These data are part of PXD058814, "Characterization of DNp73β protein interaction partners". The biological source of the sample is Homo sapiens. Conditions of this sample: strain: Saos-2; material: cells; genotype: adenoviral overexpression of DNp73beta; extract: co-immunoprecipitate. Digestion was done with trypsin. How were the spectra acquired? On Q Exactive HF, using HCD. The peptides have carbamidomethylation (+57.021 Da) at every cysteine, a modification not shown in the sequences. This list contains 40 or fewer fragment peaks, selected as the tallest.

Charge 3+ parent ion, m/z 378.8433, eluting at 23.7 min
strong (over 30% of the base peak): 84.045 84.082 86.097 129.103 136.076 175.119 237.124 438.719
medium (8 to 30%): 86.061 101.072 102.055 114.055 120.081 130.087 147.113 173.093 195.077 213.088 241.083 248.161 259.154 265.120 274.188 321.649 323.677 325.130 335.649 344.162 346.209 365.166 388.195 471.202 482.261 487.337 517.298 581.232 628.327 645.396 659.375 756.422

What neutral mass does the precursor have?
1133.508 Da, the result of (m/z minus 1.00728) times 3.

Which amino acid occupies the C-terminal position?
Arginine [R].

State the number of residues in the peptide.
8 residues in total.

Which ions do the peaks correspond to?
imm E-H2O 84.05
a1 102.06
y1 175.12
b2-H2O 241.08
y3++ 259.15
y4++ 323.68
y5++ 388.20
y6++ 438.72
y3 517.30
y4-H2O 628.33

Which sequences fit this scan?
EETEEWRR
Assignment confidence: 99%

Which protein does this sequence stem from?
Cytospin-B (SPECC1, Q5M775), residues 716 to 723.

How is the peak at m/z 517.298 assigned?
The peak at m/z 517.298 is assigned to y3, which represents the last 3 residues (WRR), charge 1+.

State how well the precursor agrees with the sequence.
That is an error of -1.8 ppm, since the calculated m/z is 378.8440.

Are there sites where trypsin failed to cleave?
The missed-cleavage count is 1, with no cut after R7.